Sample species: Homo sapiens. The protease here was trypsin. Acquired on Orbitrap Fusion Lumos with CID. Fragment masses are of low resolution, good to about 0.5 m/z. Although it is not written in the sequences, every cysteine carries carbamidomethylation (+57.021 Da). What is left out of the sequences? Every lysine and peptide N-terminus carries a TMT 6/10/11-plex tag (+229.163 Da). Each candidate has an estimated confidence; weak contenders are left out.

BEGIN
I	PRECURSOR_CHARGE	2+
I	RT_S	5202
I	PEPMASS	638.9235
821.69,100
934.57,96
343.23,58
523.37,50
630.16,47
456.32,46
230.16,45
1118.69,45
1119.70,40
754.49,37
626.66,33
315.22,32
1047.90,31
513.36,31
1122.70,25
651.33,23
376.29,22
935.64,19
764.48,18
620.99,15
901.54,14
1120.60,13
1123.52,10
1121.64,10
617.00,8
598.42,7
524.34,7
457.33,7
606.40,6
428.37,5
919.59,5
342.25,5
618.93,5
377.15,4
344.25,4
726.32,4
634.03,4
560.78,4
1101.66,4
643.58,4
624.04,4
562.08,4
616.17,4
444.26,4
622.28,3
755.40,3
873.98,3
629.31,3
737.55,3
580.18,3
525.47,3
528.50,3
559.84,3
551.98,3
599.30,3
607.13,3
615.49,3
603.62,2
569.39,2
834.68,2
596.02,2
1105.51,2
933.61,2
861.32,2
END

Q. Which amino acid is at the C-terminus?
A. Lysine, i.e. K.

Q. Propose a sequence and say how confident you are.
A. ILGLQFK - confident

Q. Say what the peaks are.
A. 315.22 = a1, 343.23 = b1, 376.29 = y1, 377.15 = y1 13C, 428.37 = a2, 456.32 = b2, 457.33 = b2 13C, 513.36 = b3, 523.37 = y2, 524.34 = y2 13C, 598.42 = a4, 630.16 = p-H2O(2+), 651.33 = y3, 737.55 = b5-NH3, 754.49 = b5, 755.40 = b5 13C, 764.48 = y4, 821.69 = y5, 901.54 = b6, 934.57 = y6, 935.64 = y6 13C

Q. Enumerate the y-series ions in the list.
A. y1, y2, y3, y4, y5 and y6.

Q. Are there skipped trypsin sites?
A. Missed cleavages: none.

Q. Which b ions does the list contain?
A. b1, b2, b3, b5 and b6.

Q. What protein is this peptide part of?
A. Neutrophil cytosol factor 2 (NCF2, P19878), residues 111 to 117.